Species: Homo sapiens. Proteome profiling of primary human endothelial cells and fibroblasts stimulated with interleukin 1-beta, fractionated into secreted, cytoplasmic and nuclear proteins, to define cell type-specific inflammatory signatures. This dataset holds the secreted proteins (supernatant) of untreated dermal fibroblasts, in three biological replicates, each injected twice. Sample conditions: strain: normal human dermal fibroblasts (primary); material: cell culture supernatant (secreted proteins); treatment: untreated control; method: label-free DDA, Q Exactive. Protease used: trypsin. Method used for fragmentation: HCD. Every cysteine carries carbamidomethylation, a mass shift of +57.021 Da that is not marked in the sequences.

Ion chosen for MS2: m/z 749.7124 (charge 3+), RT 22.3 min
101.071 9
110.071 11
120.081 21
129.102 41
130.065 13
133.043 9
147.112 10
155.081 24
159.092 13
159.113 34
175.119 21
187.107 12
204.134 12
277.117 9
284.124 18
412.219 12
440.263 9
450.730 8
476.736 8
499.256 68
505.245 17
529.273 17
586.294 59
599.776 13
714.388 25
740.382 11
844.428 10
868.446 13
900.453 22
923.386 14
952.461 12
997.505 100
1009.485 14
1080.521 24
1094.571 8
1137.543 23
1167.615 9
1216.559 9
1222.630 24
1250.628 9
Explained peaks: y1 (175.119) | y5 (529.273) | y6 (586.294) | y7 (714.388) | y9 (900.453) | y9++ (450.730) | y10 (997.505) | y10++ (499.256) | y12 (1167.615) | b8 (740.382) | b10 (868.446) | b12 (1080.521) | b13 (1137.543) | b14 (1250.628) | a2 (101.071) | a14 (1222.630) | int. PG (155.081) | int. PGE (284.124) | int. PGEK (412.219) | imm F (120.081)
Possible sequences:
  GAPGFRGPAGPN(deam)GIPGEKGPAGER - very likely
Mods: deamidation on N12
Elemental formula: C97H151N31O31
Monoisotopic mass: 2246.1192 Da
Error: -1.7 ppm
Matched intensity: 65%
Backbone bonds with an ion: 10 of 23
Protein match: Collagen alpha-1(III) chain (COL3A1, P02461)
Residues: 486-509
Organism: Homo sapiens
Precursor neutral mass: 2246.115 Da